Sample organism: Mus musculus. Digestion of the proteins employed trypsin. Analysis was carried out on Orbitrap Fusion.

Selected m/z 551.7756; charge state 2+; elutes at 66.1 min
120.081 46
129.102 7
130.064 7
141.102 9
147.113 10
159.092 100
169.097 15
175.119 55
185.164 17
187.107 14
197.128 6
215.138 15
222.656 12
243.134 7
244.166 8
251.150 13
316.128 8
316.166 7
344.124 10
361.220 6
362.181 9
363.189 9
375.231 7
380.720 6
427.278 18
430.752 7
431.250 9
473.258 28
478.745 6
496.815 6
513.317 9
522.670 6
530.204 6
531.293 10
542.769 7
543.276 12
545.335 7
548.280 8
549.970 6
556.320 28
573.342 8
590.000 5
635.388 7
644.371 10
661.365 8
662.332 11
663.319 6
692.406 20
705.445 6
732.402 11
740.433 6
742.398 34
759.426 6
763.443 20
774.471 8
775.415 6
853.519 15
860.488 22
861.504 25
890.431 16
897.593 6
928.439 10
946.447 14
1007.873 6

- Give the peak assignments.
  175.119 y1, 573.342 y4, 759.426 y5, 473.258 y6++, 344.124 b2, 530.204 b3, 928.439 b6, 427.278 y3-NH3, 556.320 y4-NH3, 742.398 y5-NH3, 316.128 a2, 542.769 parent-H2O++, 159.092 imm W

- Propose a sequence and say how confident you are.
  * (+27.99)-EWWELRR 90%